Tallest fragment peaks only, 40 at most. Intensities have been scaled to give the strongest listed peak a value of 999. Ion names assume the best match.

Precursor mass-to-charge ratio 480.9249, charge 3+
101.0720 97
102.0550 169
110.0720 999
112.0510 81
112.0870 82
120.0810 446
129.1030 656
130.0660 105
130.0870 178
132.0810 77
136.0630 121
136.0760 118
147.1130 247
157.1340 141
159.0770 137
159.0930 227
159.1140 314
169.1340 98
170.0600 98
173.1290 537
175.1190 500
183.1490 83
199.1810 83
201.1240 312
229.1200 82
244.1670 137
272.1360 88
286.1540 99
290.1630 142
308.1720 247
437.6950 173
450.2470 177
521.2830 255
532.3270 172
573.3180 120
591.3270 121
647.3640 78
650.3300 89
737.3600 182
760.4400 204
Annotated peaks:
- 175.1190: y1
- 450.2470: y3
- 521.2830: y4
- 650.3300: y5
- 737.3600: y6
- 308.1720: b3
- 591.3270: b6
- 286.1540: y2-NH3
- 290.1630: b3-H2O
- 573.3180: b6-H2O
- 173.1290: IS-CO internal
- 201.1240: IS internal
- 101.0720: Q immonium
- 102.0550: E immonium
- 110.0720: H immonium
- 112.0870: R-NH3 immonium
- 120.0810: F immonium
Possible identities:
1. GIHPSVISEAFQR, 0.99
Formula: C64H101N19O19
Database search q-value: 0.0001
Protein match: T-complex protein 1 subunit delta (NCU02839, Q7RV38)
Position in protein: 119-131
Species: Neurospora crassa
Stretches of unproven order: G1-H3, P4-V6, F11-Q12

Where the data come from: This sample is of Neurospora crassa origin. The proteins underwent trypsin digestion. Instrument of acquisition: Q Exactive.